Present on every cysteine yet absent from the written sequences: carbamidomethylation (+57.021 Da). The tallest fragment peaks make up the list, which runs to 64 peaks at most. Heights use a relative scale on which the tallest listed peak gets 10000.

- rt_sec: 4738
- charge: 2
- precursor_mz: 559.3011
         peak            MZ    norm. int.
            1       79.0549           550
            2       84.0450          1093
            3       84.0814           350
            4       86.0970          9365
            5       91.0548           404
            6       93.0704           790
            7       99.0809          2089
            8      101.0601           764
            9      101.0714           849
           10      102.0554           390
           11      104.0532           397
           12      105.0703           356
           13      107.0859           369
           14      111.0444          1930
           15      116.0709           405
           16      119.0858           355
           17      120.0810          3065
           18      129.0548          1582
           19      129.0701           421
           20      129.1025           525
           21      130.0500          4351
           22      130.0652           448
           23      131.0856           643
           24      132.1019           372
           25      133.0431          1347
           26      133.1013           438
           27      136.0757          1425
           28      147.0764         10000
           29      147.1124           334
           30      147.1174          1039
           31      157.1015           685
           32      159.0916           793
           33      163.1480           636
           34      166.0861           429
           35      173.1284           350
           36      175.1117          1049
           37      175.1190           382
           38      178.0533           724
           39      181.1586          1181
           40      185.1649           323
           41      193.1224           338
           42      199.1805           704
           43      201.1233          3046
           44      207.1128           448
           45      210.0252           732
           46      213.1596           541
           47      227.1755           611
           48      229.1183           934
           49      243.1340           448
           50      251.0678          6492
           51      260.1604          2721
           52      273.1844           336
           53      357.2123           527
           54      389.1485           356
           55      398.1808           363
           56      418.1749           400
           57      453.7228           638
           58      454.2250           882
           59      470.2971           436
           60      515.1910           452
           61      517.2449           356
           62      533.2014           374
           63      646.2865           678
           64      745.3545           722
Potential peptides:
  DLCSGLVLLQ (99%)
Modifications: only the fixed ones | Precursor error: +2.5 ppm | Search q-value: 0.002 | Source protein: Plastin-3 (PLOB_00006418, A0ABN8N8U2) | Location: 968-977 | Taxon: Porites lobata | Specificity: one end was not made by the enzyme | Residues whose order the peaks leave open: D1-L2, S4-G5
Fragment annotation: 147.0764 (y1+), 260.1604 (y2+), 229.1183 (b2+), 389.1485 (b3+), 533.2014 (b5+), 646.2865 (b6+), 745.3545 (b7+), 130.0500 (y1-NH3+), 243.1340 (y2-NH3+), 515.1910 (b5-H2O+), 201.1233 (a2+), 185.1649 (internal LV-CO), 199.1805 (internal LL-CO), 213.1596 (internal LV), 227.1755 (internal LL), 357.2123 (internal SGLV), 418.1749 (internal LCSG), 84.0450 (imm(Q-NH3)), 86.0970 (imm(L/I)), 101.0714 (imm(Q)), 133.0431 (imm(C(cam)))

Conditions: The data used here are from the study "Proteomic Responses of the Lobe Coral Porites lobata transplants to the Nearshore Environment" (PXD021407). The sample comes from Porites lobata. Coral host S9 fraction in 6 M urea, centrifuged to remove zooxanthellae; reduced, alkylated, trypsin-digested; nanoLC C18 (5-35% acetonitrile, 90 min) on Q Exactive, top-20 DDA, triplicate injections, QC every 5th injection. The proteins were cleaved with trypsin. Peptides were fragmented with HCD and the spectra were recorded on Q Exactive.